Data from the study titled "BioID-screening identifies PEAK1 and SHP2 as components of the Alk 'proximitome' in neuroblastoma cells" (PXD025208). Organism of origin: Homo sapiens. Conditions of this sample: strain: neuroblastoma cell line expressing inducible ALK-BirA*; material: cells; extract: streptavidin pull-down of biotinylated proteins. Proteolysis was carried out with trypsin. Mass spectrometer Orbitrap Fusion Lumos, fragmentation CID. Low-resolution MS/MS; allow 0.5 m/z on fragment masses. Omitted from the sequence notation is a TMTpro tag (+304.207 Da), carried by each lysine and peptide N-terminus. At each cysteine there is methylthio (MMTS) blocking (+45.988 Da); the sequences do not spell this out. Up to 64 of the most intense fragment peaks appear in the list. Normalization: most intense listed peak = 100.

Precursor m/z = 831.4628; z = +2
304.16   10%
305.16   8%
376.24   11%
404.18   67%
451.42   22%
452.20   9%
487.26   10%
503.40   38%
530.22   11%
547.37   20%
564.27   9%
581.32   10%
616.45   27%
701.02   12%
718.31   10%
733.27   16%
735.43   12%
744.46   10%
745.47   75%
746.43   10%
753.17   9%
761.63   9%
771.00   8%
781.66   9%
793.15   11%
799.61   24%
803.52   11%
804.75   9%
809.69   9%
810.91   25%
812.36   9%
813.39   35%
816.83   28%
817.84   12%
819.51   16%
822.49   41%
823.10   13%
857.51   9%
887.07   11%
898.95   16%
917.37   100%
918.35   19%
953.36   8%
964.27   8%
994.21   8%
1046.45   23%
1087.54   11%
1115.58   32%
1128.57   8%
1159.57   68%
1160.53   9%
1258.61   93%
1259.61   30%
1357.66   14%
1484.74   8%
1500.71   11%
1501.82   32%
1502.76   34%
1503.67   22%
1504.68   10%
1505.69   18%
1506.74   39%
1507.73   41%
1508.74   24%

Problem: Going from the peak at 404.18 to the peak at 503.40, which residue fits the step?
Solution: Gap: 99.22 | Match: valine (V) | Residue mass: 99.07

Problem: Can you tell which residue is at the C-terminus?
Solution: R, that is, arginine.

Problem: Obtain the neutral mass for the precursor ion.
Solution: From (m/z − 1.00728) × 2 we get 1660.911 Da.

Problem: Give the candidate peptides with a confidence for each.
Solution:
#1 VVLESPWPSSTR - 99%

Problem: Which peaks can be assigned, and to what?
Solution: 376.24: a1 | 404.18: b1 | 503.40: b2 | 530.22: y5-NH3 | 547.37: y5 | 616.45: b3 | 733.27: y6 | 745.47: b4 | 746.43: b4 M+1 | 812.36: y7-H2O | 813.39: y7-NH3 | 822.49: parent-H2O^2 | 917.37: y8 | 918.35: y8 M+1 | 1046.45: y9 | 1115.58: b7 | 1159.57: y10 | 1160.53: y10 M+1 | 1258.61: y11 | 1259.61: y11 M+1

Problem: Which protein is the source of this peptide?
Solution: DENN domain-containing protein 4C (DENND4C, Q5VZ89), residues 864 to 875.